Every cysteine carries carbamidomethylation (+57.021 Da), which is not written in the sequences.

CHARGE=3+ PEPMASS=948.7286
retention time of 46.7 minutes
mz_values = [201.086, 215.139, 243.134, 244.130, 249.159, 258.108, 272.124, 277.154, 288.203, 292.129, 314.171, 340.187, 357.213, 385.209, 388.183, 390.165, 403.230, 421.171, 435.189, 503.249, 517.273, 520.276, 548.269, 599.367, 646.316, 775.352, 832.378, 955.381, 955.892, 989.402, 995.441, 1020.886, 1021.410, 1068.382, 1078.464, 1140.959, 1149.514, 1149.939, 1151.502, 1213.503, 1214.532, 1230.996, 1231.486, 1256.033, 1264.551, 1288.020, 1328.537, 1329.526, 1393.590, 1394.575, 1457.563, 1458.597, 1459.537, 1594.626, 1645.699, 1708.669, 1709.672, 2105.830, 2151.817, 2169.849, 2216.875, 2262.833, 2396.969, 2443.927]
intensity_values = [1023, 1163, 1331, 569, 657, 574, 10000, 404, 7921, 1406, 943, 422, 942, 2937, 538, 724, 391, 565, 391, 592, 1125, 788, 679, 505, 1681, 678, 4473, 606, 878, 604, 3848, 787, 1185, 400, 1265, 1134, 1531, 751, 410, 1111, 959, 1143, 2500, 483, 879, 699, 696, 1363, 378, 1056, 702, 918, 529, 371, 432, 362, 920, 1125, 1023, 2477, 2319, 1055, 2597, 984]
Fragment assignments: 288.203 y2 +LR; 403.230 y3 +D; 517.273 y4 +N; 646.316 y5 +E; 775.352 y6 +E; 388.183 y6(2+); 832.378 y7 +G; 995.441 y8 +Y; 1213.503 y10 +AM(ox); 1328.537 y11 +D; 1457.563 y12 +E; 1594.626 y13 +H; 1708.669 y14 +N; 272.124 b3 +AAE; 385.209 b4 +L; 548.269 b5 +Y; 1149.514 y10-CH4SO; 1393.590 y12-CH4SO; 2151.817 y18-NH3; 244.130 a3; 357.213 a4; 520.276 a5; 201.086 int. AE; 215.139 int. EL-CO; 243.134 int. EL; 249.159 int. LY-CO; 258.108 int. QE; 277.154 int. LY; 292.129 int. YQ; 314.171 int. AEL; 421.171 int. YQE
Suggested sequence: AAELYQEMAENHEDAM(ox)YGEENDLR [0.99]
Monoisotopic mass: 2843.1651 Da
Mass error: -0.4 ppm
Bond coverage: 15 of 23
From protein: Signal recognition particle subunit SRP72 (SMACR_07024, A0A8S9A1F2)
Taxon: Sordaria macrospora
Observed mass: 2843.164 Da
Order not fixed by the main ion series: A1-E3, Q6-E10, A15-M16, L23-R24

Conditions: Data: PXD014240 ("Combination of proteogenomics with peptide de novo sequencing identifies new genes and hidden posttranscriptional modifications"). The biological source of the sample is Sordaria macrospora. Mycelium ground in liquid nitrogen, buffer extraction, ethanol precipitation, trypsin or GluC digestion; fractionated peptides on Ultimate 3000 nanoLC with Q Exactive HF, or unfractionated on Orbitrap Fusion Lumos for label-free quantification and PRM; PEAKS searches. Conditions of this sample: strain: R19027 (wild type); genotype: wild type; genome: PRJNA391581; material: mycelium; time: 7 days; medium: BMM liquid medium; method: trypsin digestion, pH 8. Digest: trypsin.